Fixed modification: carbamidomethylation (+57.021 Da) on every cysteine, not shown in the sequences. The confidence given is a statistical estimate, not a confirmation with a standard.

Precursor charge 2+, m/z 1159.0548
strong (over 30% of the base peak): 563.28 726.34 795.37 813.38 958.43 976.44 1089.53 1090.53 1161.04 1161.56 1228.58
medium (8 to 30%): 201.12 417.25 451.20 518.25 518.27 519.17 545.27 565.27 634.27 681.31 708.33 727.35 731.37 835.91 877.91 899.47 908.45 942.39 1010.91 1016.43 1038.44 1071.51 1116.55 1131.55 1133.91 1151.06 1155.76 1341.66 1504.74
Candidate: SYQALYSYIPQNDDELELR (prob. 0.90)
Modifications: none; Error: +1.7 ppm; Bond coverage: 7 of 18; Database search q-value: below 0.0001; Precursor neutral mass: 2316.095 Da; Cleavage: one end was not made by the enzyme; Stretches of unproven order: S1-L5, Q11-L16, E17-R19
Identified fragments: 417.25: y3, 545.27: b5-H2O, 563.28: b5, 708.33: b6-H2O, 726.34: b6, 795.37: b7-H2O, 813.38: b7, 877.91: y14²⁺, 958.43: b8-H2O, 976.44: b8, 1071.51: b9-H2O, 1089.53: b9, 1090.53: b9 isotope, 1131.55: y9, 1228.58: y10, 1341.66: y11, 1504.74: y12

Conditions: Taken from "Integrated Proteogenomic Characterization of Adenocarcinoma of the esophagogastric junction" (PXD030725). The sample was prepared from Homo sapiens. Protein cleavage by trypsin. Source instrument: autoflex.